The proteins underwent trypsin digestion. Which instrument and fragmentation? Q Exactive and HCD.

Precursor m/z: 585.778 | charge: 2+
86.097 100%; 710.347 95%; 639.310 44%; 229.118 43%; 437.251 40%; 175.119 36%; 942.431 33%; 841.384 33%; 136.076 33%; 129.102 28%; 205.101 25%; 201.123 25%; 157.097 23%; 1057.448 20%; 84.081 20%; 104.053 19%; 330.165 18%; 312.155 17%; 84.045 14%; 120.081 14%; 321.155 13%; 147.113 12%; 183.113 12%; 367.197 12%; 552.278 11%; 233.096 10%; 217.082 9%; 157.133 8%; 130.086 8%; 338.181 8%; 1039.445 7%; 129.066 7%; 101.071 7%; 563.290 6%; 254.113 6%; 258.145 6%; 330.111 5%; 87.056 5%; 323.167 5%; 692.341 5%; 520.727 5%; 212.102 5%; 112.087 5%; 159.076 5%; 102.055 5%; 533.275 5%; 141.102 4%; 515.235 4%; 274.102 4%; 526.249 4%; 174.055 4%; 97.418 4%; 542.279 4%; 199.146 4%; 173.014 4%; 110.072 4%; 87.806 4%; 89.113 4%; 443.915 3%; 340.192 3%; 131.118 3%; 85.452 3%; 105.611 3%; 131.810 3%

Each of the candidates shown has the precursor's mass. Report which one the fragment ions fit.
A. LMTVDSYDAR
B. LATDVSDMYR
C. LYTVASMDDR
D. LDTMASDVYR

Selected: D, LDTMASDVYR. Ion types: b and y; matched: 2 for A, 3 for B, 2 for C and 11 for D.

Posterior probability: 99%
Fragment matches:
* 175.12 = y1
* 338.18 = y2
* 437.25 = y3
* 552.28 = y4
* 639.31 = y5
* 710.35 = y6
* 841.38 = y7
* 942.43 = y8
* 1057.45 = y9
* 229.12 = b2
* 330.17 = b3
* 321.16 = y2-NH3
* 692.34 = y6-H2O
* 1039.45 = y9-H2O
* 520.73 = y9-NH3 2+
* 312.16 = b3-H2O
* 201.12 = a2
* 159.08 = int. AS
* 205.10 = int. TM-CO
* 217.08 = int. DT
* 233.10 = int. TM
* 274.10 = int. ASD
* 86.10 = imm(L/I)
* 104.05 = imm(M)
* 112.09 = imm(R-NH3)
* 136.08 = imm(Y)